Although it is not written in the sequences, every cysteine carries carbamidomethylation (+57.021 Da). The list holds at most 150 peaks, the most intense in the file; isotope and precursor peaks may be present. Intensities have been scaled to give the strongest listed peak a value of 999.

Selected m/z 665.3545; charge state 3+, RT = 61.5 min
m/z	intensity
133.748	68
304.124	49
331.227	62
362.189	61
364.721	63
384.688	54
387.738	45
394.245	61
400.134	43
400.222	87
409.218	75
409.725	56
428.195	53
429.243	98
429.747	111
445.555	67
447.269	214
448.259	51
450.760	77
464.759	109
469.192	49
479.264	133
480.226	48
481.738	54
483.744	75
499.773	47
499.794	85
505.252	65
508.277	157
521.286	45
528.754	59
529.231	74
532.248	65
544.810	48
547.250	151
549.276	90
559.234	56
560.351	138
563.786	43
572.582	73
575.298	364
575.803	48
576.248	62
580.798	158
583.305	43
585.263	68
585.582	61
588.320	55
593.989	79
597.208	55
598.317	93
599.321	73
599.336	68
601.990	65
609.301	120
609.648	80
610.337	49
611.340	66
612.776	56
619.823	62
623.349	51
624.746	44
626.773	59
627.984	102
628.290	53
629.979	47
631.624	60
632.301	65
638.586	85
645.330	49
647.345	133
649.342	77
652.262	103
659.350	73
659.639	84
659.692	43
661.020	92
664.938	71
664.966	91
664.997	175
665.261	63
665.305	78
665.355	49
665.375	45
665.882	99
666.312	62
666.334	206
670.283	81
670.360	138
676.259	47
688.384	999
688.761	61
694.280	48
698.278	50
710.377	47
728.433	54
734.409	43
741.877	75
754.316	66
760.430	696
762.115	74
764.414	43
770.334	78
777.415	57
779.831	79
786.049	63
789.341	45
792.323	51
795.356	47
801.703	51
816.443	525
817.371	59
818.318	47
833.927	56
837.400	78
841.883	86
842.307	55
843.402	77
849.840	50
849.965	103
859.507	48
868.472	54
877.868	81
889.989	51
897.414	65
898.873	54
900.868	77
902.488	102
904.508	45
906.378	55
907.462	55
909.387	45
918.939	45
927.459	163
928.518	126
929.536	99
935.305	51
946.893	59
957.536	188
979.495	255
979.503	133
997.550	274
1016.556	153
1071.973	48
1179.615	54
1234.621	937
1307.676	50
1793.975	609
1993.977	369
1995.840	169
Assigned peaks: y3 = 331.227, b8++ = 429.243, internal-PLHV = 447.269, b9++ = 464.759, y8-NH3++ = 481.738, b10++ = 508.277, internal-PASYQ = 547.250, internal-PLHVI = 560.351, y5 = 575.298, b11-H2O++ = 580.798, y11-NH3++ = 609.301, b12-NH3++ = 645.330, b6 = 647.345, parent-H2O+++ = 659.350, parent+++ = 665.355, y6 = 688.384, b13++ = 710.377, b7 = 760.430, y7 = 816.443, b9 = 928.518, y8 = 979.503, b10-H2O = 997.550, y11 = 1234.621, y16 = 1793.975
Top hit: AEPLHVIPASYQIEDALK [almost certain]
Modifications: none | Theoretical neutral mass: 1993.0520 Da | Mass error: -5.2 ppm | Backbone bonds with an ion: 10 of 17 | Neutral mass: 1993.042 Da | Order not fixed by the main ion series: A1-E2, P3-V6, E14-D15, A16-K18

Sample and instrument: Proteins were proteolysed with trypsin.